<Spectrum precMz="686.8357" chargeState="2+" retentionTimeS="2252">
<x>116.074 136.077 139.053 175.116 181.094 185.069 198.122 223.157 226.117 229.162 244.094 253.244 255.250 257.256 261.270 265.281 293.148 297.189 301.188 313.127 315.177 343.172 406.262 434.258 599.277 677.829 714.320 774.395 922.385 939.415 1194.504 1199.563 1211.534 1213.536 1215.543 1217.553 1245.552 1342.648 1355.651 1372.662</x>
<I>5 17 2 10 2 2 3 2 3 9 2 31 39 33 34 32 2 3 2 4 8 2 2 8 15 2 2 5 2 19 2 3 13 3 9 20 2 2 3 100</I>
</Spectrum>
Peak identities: immonium Y (136.077); y1 (175.116); a1 (406.262); b1 (434.258); y5 (599.277); prec-18(2+) (677.829); b4 (774.395); y8-17 (922.385); y8 (939.415); prec (1372.662)
Candidate: [TMTpro]-EPQDSSSYR, probability 90%
Backbone bonds with an ion: 3 of 8
Observed mass: 1371.657 Da
Order taken from the database: P2-D4, S5-Y8

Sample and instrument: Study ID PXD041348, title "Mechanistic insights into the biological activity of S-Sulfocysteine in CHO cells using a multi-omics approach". The sample was prepared from Cricetulus griseus. Recorded for this sample: run type: fraction series; strain: CHO-K1 GS; material: cells; extract: tryptic peptides, high pH reversed-phase fraction; fraction: fraction 2. Enzyme: trypsin. Instrument | timsTOF Pro.